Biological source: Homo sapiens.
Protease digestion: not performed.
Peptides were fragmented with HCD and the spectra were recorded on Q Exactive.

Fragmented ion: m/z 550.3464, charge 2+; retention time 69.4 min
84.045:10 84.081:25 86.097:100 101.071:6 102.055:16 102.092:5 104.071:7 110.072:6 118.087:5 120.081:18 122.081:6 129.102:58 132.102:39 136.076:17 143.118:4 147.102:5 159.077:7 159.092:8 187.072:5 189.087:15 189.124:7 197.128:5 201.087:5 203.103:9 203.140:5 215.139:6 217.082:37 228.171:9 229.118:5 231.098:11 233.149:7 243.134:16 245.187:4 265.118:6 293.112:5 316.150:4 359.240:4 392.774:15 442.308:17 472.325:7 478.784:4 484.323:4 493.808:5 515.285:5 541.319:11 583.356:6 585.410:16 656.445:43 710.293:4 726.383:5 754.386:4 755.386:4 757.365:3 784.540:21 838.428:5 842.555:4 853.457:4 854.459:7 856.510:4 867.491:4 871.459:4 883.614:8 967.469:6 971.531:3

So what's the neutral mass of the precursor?
1098.678 Da = 2 × (m/z − 1.00728).

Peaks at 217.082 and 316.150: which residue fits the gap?
A residue mass of 99.068, that of valine (V), matches the observed gap of 99.068.

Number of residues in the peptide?
Its length is 10 residues.

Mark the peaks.
132.10 is y1 +L; 203.14 is y2 +A; 359.24 is y3 +R; 472.33 is y4 +I; 585.41 is y5 +L; 656.45 is y6 +A; 784.54 is y7 +K; 392.77 is y7^2+; 883.61 is y8 +V; 442.31 is y8^2+; 217.08 is b2 +SE; 316.15 is b3 +V; 515.29 is b5 +KA; 189.09 is a2; 228.17 is internal VK; 229.12 is internal EV; 84.05 is immonium E-18; 84.08 is immonium K-17; 86.10 is immonium L/I; 102.06 is immonium E

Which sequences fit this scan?
SEVKALIRAL
Conf.: confident, 99%

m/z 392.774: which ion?
For m/z 392.774, the assignment is y7^2+: the last 7 residues (KALIRAL), charge 2+.

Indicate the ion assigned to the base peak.
m/z 86.097 is immonium L/I: the immonium ion of leucine or isoleucine.